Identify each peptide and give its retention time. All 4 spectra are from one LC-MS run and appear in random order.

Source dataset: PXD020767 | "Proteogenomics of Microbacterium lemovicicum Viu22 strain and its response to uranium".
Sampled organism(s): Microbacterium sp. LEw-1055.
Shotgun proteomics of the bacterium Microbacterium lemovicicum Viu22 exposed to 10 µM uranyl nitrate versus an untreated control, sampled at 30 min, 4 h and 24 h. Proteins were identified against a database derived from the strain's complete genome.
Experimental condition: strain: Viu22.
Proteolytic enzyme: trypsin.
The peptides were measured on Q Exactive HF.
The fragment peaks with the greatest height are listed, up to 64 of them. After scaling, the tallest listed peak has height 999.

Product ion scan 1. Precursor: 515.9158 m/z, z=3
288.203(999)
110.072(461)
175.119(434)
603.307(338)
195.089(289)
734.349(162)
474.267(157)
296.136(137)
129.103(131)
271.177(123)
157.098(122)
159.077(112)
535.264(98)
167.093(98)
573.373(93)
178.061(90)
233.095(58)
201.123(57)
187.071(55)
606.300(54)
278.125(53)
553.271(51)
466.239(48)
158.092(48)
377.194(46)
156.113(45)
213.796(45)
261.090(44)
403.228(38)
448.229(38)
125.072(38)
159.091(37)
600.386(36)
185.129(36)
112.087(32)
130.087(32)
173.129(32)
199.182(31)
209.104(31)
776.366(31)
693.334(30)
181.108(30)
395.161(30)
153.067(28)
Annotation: y1 = 175.119, y2 = 288.203, y3 = 403.228, y4 = 474.267, y5 = 603.307, y6 = 734.349, b2 = 195.089, b3 = 296.136, b5 = 466.239, b6 = 553.271, y1-NH3 = 158.092, y2-NH3 = 271.177, b3-H2O = 278.125, b4-H2O = 377.194, b5-H2O = 448.229, b6-H2O = 535.264, b7-H2O = 606.300, b8-H2O = 693.334, a2 = 167.093, internal AS = 159.077, internal TV-CO = 173.129, internal AD = 187.071, internal TV = 201.123, internal TM = 233.095, internal ME = 261.090, H immonium = 110.072, R-NH3 immonium = 112.087
Best candidate: GHTVASASTMEADLR
How sure: confident
RT: 40.6 min

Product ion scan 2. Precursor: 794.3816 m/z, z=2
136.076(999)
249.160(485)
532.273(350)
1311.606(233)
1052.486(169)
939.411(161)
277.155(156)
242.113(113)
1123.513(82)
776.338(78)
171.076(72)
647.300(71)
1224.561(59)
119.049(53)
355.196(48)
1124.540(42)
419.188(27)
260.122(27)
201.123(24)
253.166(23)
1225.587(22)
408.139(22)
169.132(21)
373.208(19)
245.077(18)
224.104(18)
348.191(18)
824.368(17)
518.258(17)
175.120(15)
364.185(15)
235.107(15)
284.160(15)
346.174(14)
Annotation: y3 = 419.188, y4 = 532.273, y5 = 647.300, y6 = 776.338, y7 = 939.411, y8 = 1052.486, y9 = 1123.513, y10 = 1224.561, y11 = 1311.606, b2 = 277.155, b3 = 364.185, y2-H2O = 245.077, b3-H2O = 346.174, b5-H2O = 518.258, a2 = 249.160, internal LS = 201.123, internal STA-H2O = 242.113, internal STA = 260.122, internal ALY = 348.191, internal LSTA = 373.208, internal YED = 408.139, Y immonium = 136.076
Best candidate: YLSTALYEDLRED
How sure: confident
RT: 84.4 min

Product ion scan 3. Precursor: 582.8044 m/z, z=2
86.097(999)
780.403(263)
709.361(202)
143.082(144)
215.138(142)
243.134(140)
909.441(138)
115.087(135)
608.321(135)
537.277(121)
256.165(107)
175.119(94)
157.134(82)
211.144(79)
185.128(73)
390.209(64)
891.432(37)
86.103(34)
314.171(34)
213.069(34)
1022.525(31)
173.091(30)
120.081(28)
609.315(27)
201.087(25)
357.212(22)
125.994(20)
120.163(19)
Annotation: y1 = 175.119, y3 = 390.209, y4 = 537.277, y6 = 709.361, y7 = 780.403, y8 = 909.441, y9 = 1022.525, b2 = 143.082, b3 = 256.165, y8-H2O = 891.432, a2 = 115.087, internal AL-CO = 157.134, internal AT = 173.091, internal AL = 185.128, internal EA = 201.087, internal LE-CO = 215.138, internal LE = 243.134, internal ALE = 314.171, L/I immonium = 86.097, F immonium = 120.081
Best candidate: AALEATAFQSR
How sure: confident
RT: 47.4 min

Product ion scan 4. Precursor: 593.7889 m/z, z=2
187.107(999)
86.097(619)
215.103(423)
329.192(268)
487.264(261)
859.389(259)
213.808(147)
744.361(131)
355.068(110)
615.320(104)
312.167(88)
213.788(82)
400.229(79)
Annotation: y3 = 329.192, y4 = 400.229, y5 = 487.264, y6 = 615.320, y7 = 744.361, y8 = 859.389, b2 = 215.103, y3-NH3 = 312.167, a2 = 187.107, L/I immonium = 86.097
Best candidate: DVLDEQSAPGR
How sure: confident
RT: 37.6 min